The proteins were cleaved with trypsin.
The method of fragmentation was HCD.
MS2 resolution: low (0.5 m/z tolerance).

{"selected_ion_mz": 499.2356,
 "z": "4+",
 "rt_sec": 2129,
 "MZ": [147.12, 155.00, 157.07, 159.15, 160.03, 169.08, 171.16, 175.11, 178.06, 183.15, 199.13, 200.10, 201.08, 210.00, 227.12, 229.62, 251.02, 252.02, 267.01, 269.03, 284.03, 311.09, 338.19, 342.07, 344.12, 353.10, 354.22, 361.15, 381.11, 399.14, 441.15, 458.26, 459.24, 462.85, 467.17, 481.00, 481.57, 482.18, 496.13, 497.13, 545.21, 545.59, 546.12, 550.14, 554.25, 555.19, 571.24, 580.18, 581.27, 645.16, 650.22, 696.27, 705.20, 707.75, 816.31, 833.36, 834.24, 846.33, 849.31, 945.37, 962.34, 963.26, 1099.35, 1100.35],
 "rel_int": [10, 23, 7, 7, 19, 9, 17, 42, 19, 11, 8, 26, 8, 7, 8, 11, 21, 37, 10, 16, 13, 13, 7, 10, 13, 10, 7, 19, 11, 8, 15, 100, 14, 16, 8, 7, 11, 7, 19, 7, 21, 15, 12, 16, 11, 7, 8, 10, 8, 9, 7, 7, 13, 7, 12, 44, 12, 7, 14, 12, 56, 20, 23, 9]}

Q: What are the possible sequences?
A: AKPGPEDSLHEQC(cam)SPWR
Conf.: very high, 99%
Other candidates: none close

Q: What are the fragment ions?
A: y1-H2O 157.07, immonium W 159.15, y1 175.11, b2 200.10, y3(2+) 229.62, y2-NH3 344.12, y5(2+) 353.10, b4 354.22, y2 361.15, y3-NH3 441.15, y3 458.26, y3+i 459.24, y4 545.21, y8(2+) 550.14, b6 580.18, b12(2+) 645.16, y10(2+) 650.22, y5 705.20, y11(2+) 707.75, y6-NH3 816.31, y6 833.36, y6+i 834.24, y14(2+) 849.31, y7-NH3 945.37, y7 962.34, y7+i 963.26, y8 1099.35, y8+i 1100.35

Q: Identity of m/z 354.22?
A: That's b4 at m/z 354.22, in other words the first 4 residues (AKPG), charge 1+.

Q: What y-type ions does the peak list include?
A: y1, y2, y3, y4, y5, y6, y7, y8, y10, y11 and y14.